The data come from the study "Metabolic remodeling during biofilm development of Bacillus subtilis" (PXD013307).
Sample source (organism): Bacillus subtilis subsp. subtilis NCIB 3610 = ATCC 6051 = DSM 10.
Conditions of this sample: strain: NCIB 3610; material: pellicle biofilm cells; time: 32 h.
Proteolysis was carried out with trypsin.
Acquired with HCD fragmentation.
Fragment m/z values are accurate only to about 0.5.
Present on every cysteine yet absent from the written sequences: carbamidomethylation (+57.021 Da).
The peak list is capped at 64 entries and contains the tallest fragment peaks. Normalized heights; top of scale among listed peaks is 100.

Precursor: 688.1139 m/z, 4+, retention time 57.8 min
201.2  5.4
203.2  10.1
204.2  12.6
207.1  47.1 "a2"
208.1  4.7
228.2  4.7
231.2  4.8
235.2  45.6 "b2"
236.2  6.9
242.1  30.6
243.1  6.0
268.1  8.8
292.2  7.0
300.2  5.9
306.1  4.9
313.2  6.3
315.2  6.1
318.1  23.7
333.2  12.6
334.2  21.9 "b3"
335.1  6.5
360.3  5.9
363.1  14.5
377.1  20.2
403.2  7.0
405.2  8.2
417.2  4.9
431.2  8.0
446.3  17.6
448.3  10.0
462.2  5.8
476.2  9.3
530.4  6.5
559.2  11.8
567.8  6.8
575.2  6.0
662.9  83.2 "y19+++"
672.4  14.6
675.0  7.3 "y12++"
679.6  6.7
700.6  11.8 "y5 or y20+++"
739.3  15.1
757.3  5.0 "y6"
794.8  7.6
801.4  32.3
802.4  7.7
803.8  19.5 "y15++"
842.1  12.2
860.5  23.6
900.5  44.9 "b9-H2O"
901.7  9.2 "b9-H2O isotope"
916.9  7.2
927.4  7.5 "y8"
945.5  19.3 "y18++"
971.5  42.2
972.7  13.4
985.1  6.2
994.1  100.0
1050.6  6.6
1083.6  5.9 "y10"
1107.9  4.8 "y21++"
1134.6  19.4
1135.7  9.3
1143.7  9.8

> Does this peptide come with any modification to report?
No, none to report.

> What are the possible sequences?
SFVMADLPGLIEGAHQGVGLGHQFLR
Posterior probability: 0.99

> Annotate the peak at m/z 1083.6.
That's y10 at m/z 1083.6, in other words the last 10 residues (GVGLGHQFLR), charge 1+.

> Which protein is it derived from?
GTPase Obg (obg, P20964), residues 207 to 232.

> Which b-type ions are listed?
b2 and b3.

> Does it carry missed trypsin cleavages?
No site was missed.